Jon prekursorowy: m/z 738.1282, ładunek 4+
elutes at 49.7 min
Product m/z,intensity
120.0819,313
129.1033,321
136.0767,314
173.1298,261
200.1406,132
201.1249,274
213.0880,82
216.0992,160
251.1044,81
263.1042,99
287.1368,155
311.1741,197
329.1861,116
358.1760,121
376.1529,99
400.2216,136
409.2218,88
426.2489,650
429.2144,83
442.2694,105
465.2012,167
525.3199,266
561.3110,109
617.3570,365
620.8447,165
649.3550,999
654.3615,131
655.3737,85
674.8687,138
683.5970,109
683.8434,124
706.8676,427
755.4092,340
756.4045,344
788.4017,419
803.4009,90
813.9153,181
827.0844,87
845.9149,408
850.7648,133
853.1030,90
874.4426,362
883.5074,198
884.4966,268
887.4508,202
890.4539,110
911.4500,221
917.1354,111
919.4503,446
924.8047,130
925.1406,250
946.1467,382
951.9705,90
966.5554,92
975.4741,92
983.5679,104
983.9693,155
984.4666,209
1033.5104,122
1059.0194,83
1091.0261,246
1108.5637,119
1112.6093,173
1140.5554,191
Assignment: ISQAAAKVDVEFDYDGPLM(ox)KTEVPGPR (prob. 0.99)
Molecular formula: C130H205N33O43S
Explained intensity: 83%
Precursor neutral mass: 2948.484 Da
Order not fixed by the main ion series: P17-M19, G25-R27
Peaks accounted for: 120.0819 = imm F, 136.0767 = imm Y, 173.1298 = a_2, 200.1406 = int. AK, 201.1249 = b_2, 216.0992 = int. SQ, 263.1042 = int. FD, 287.1368 = int. SQA, 311.1741 = b_3-H2O, 329.1861 = b_3, 358.1760 = int. SQAA, 400.2216 = b_4, 409.2218 = y_4-NH3, 426.2489 = y_4, 442.2694 = int. KVDV, 525.3199 = y_5, 617.3570 = y_12-CH4SO 2+, 620.8447 = y_11 2+, 649.3550 = y_12 2+, 654.3615 = y_6, 674.8687 = y_13-CH4SO 2+, 706.8676 = y_13 2+, 755.4092 = y_7, 756.4045 = y_14-CH4SO 2+, 788.4017 = y_14 2+, 803.4009 = y_21 3+, 813.9153 = y_15-CH4SO 2+, 827.0844 = y_22 3+, 845.9149 = y_15 2+, 850.7648 = y_23 3+, 874.4426 = b_24 3+, 883.5074 = y_8, 884.4966 = b_9, 887.4508 = y_16-CH4SO 2+, 917.1354 = y_25 3+, 919.4503 = y_16 2+, 946.1467 = y_26 3+, 951.9705 = b_18-NH3 2+, 983.5679 = b_10, 983.9693 = y_17 2+, 984.4666 = y_17 2+ isotope, 1033.5104 = y_18 2+, 1059.0194 = y_19-CH4SO 2+, 1091.0261 = y_19 2+, 1108.5637 = y_20-CH4SO 2+, 1112.6093 = b_11, 1140.5554 = y_20 2+

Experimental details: The origin of the sample is Homo sapiens. Ions fragmented via HCD.